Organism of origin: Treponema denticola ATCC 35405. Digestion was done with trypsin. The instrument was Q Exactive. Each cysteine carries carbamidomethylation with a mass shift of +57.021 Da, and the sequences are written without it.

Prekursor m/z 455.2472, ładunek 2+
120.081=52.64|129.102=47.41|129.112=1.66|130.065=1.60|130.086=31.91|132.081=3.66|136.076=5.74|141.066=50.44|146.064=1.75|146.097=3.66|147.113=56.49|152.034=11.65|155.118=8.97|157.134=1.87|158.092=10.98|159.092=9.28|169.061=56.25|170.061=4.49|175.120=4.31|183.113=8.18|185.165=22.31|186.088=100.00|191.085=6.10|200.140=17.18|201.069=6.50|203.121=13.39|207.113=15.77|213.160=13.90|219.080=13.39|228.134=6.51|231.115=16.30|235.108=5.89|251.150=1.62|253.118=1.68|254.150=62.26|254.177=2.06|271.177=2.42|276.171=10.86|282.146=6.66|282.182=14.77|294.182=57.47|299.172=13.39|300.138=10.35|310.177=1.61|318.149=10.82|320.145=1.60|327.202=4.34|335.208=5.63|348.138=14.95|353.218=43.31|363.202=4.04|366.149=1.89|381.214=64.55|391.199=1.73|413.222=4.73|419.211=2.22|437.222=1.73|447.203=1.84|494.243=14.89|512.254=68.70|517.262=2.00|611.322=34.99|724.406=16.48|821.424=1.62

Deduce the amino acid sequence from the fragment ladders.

The precursor, m/z 455.2472 with charge state 2+, has neutral mass 908.480 Da.

y ions: C-terminus first, starting mass water plus a proton (19.018):
y1 147.113: +128.095 = K
y2 294.182: +147.069 = F
y3 381.214: +87.032 = S
y4 512.254: +131.040 = M
y5 611.322: +99.068 = V
y6 724.406: +113.084 = L/I
From the last y ion up to MH+: 185.08 = a gap, perhaps A + N, or G + Q

Beginning at a proton (1.007), read the b ions from the N-terminus:
b2 186.088: +185.081 = a gap, perhaps A + N, or G + Q
b3 299.172: +113.084 = L/I

So far the sequence reads (185.081 Da)LVMSFK, with masses in place of the unread parts. Each L may be isoleucine.

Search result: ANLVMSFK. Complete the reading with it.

185.081: AN, 185.080 by calculation
Peptide mass: 908.479 Da (calculated).

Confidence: 99%
Peak labels:
147.113  y1
294.182  y2
381.214  y3
512.254  y4
611.322  y5
724.406  y6
186.088  b2
299.172  b3
129.102  y1-H2O
130.086  y1-NH3
276.171  y2-H2O
363.202  y3-H2O
494.243  y4-H2O
821.424  y7-NH3
169.061  b2-NH3
282.146  b3-NH3
158.092  a2
271.177  a3
185.165  LV-CO internal
191.085  MS-CO internal
200.140  NL-CO internal
201.069  MS-H2O internal
203.121  VM-CO internal
207.113  SF-CO internal
213.160  LV internal
219.080  MS internal
228.134  NL internal
231.115  VM internal
235.108  SF internal
300.138  VMS-H2O internal
318.149  VMS internal
327.202  NLV internal
348.138  MSF-H2O internal
366.149  MSF internal
120.081  immonium F